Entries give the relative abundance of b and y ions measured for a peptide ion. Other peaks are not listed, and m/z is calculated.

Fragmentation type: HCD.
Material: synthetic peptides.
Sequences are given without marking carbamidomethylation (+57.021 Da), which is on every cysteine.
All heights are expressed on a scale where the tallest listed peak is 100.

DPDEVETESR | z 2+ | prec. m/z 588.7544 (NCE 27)
175.119 / 4 [y1]
213.087 / 26 [b2]
262.151 / 20 [y2]
328.114 / 37 [b3]
360.680 / 1 [y6^2+]
391.194 / 10 [y3]
457.157 / 62 [b4]
482.715 / 1 [y8^2+]
492.241 / 34 [y4]
531.241 / 50 [y9^2+]
556.225 / 34 [b5]
621.284 / 100 [y5]
685.268 / 10 [b6]
720.352 / 84 [y6]
786.315 / 3 [b7]
849.395 / 36 [y7]
915.358 / 2 [b8]
964.422 / 45 [y8]
1002.390 / 1 [b9]

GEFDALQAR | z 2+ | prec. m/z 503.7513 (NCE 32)
175.119 / 19 [y1]
187.071 / 74 [b2]
244.153 / 1 [y4^2+]
246.156 / 25 [y2]
279.672 / 1 [y5^2+]
334.140 / 22 [b3]
337.185 / 1 [y6^2+]
374.215 / 55 [y3]
410.719 / 5 [y7^2+]
449.167 / 3 [b4]
487.299 / 60 [y4]
520.204 / 2 [b5]
558.336 / 100 [y5]
633.288 / 1 [b6]
673.363 / 90 [y6]
761.346 / 1 [b7]
820.431 / 61 [y7]

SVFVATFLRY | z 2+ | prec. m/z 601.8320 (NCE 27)
182.081 / 3 [y1]
187.108 / 36 [b2]
334.176 / 54 [b3]
338.182 / 7 [y2]
350.195 / 1 [y5^2+]
385.713 / 1 [y6^2+]
433.245 / 13 [b4]
435.248 / 1 [y7^2+]
451.266 / 9 [y3]
504.282 / 4 [b5]
508.782 / 8 [y8^2+]
511.295 / 1 [b9^2+]
598.335 / 17 [y4]
605.329 / 1 [b6]
699.382 / 41 [y5]
752.398 / 6 [b7]
770.420 / 100 [y6]
865.482 / 1 [b8]
869.488 / 36 [y7]
1016.556 / 42 [y8]
1021.583 / 2 [b9]
1115.625 / 1 [y9]

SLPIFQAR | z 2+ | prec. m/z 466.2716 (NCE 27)
175.119 / 1 [y1]
201.123 / 7 [b2]
246.156 / 1 [y2]
298.176 / 1 [b3]
317.687 / 1 [y5^2+]
366.214 / 100 [y6^2+]
374.215 / 3 [y3]
422.756 / 1 [y7^2+]
521.283 / 42 [y4]
558.329 / 1 [b5]
634.367 / 13 [y5]
731.420 / 45 [y6]

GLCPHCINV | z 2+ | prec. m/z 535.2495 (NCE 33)
118.086 / 68 [y1]
171.113 / 76 [b2]
232.129 / 53 [y2]
331.143 / 46 [b3]
565.255 / 28 [b5]
642.303 / 93 [y5]
725.286 / 73 [b6]
739.356 / 100 [y6]
838.370 / 64 [b7]
899.386 / 45 [y7]
952.413 / 37 [b8]

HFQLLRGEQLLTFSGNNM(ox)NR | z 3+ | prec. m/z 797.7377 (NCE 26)
175.119 / 6 [y1]
285.135 / 54 [b2]
289.162 / 2 [y2]
398.235 / 5 [b6^2+]
404.672 / 2 [y7^2+]
413.193 / 3 [b3]
436.197 / 3 [y3]
478.206 / 8 [y8^2+]
491.267 / 3 [b8^2+]
528.730 / 9 [y9^2+]
550.240 / 3 [y4]
555.296 / 31 [b9^2+]
585.272 / 7 [y10^2+]
611.838 / 84 [b10^2+]
664.283 / 8 [y5]
668.380 / 100 [b11^2+]
718.904 / 74 [b12^2+]
721.305 / 37 [y6]
808.337 / 57 [y7]
835.954 / 33 [b14^2+]
864.465 / 3 [b15^2+]
876.926 / 3 [y15^2+]
933.468 / 2 [y16^2+]
955.405 / 39 [y8]
981.526 / 3 [b8]
990.010 / 13 [y17^2+]
1054.039 / 73 [y18^2+]
1056.453 / 60 [y9]
1127.573 / 47 [y19^2+]
1169.537 / 14 [y10]
1222.669 / 6 [b10]
1335.753 / 10 [b11]

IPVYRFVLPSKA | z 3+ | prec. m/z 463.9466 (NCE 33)
201.621 / 3 [y4^2+]
211.144 / 9 [b2]
218.150 / 34 [y2]
258.163 / 2 [y5^2+]
305.182 / 11 [y3]
388.726 / 4 [b6^2+]
402.235 / 68 [y4]
438.261 / 24 [b7^2+]
473.276 / 2 [b4]
515.319 / 14 [y5]
540.814 / 28 [y9^2+]
590.348 / 29 [y10^2+]
638.874 / 32 [y11^2+]
761.456 / 5 [y7]
875.514 / 100 [b7]
988.598 / 3 [b8]
1080.620 / 4 [y9]

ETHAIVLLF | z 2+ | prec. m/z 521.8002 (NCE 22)
166.086 / 75 [y1]
279.170 / 29 [y2]
326.177 / 1 [b6^2+]
368.156 / 1 [b3]
382.719 / 11 [b7^2+]
392.254 / 3 [y3]
439.194 / 3 [b4]
439.261 / 18 [b8^2+]
491.323 / 1 [y4]
552.278 / 9 [b5]
651.346 / 24 [b6]
764.430 / 100 [b7]
877.514 / 62 [b8]